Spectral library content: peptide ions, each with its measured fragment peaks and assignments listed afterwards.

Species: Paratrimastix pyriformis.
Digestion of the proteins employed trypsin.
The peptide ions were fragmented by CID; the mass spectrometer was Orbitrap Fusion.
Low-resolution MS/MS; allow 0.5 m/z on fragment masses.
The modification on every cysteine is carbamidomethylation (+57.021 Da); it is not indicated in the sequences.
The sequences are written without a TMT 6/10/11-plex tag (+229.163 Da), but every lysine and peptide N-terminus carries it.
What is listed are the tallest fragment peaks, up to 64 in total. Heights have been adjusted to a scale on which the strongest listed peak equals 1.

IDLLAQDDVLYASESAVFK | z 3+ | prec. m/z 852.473
```text
376.28 [0.423] y1+
523.37 [1.000] y2+
524.18 [0.129] y2+ 13C
525.32 [0.066]
530.03 [0.086]
560.40 [0.073]
606.10 [0.065]
606.95 [0.071]
622.42 [0.491] y3+
623.55 [0.067] y3+ 13C
663.45 [0.204] b10++ or y10-H2O++
676.40 [0.062] y4-NH3+
693.46 [0.174] y4+
701.51 [0.084]
714.45 [0.064]
719.49 [0.096]
720.56 [0.100]
721.50 [0.444]
727.23 [0.083]
739.63 [0.101]
740.69 [0.064]
745.02 [0.320] b11++
762.77 [0.130]
763.77 [0.068]
771.32 [0.068]
780.43 [0.589] y5+ or b12++
781.54 [0.066]
785.85 [0.131]
788.11 [0.112]
791.39 [0.106]
795.66 [0.067]
800.96 [0.078]
809.29 [0.137]
810.62 [0.115]
812.23 [0.106]
814.89 [0.151] b13-H2O++
816.24 [0.083]
820.62 [0.063]
834.63 [0.188]
835.41 [0.156]
839.42 [0.092]
840.27 [0.065]
840.93 [0.121]
843.35 [0.093]
879.56 [0.232] b14-H2O++
894.49 [0.097]
895.34 [0.065]
901.35 [0.088] y14++
909.70 [0.071] y6+
923.14 [0.253] b15-H2O++
932.01 [0.176] b15++
949.94 [0.113]
958.68 [0.757] b16-H2O++
959.90 [0.105]
967.44 [0.104] b16++
968.67 [0.071]
996.77 [0.123]
1017.07 [0.977] b17++
1018.00 [0.072]
1090.58 [0.347] b18++
1091.38 [0.096]
1212.92 [0.189]
1325.93 [0.100]
1560.05 [0.084]
```
Confidence: 99%

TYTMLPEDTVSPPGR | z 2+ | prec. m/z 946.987
```text
287.24 [0.123]
303.17 [0.130] a1+
330.78 [0.114]
408.13 [0.109]
409.11 [0.117]
426.35 [0.248] y4+
427.39 [0.104]
466.20 [0.106] a2+
473.32 [0.122]
494.26 [0.228] b2+
495.16 [0.129]
513.32 [0.241] y5+
595.34 [0.341] b3+
682.34 [0.135]
708.42 [0.180] b4-H2O+
713.26 [0.879] y7+
714.30 [0.643]
717.44 [0.120]
726.41 [0.630] b4+
727.41 [0.310] b4+ 13C
786.11 [0.185]
787.32 [0.128]
828.58 [0.186] y8+
829.61 [0.180]
839.43 [0.921] b5+
840.36 [0.829]
852.33 [0.213]
857.47 [0.211]
859.91 [0.177]
916.06 [0.132]
925.23 [0.243]
926.11 [0.209]
929.07 [0.130]
929.94 [0.358]
931.24 [0.451]
932.29 [0.142]
933.04 [0.205]
935.54 [0.110]
938.28 [0.739] precursor-H2O++
939.11 [0.308]
1054.52 [1.000] y10+
1055.49 [0.991]
1056.74 [0.231]
1065.59 [0.150] b7+
1066.79 [0.118] b7+ 13C
1163.61 [0.110]
1167.62 [0.341] y11+
1168.78 [0.363]
1180.68 [0.480] b8+
1181.75 [0.670]
1188.68 [0.106]
1299.94 [0.264]
1381.72 [0.200] y13-H2O+
1399.75 [0.173] y13+
1400.80 [0.266]
1467.81 [0.114] b11+
1468.78 [0.247]
1534.85 [0.141]
1563.75 [0.409]
1664.90 [0.120]
1735.85 [0.319]
1736.74 [0.226]
1738.69 [0.130]
1739.81 [0.119]
```
Confidence: 99%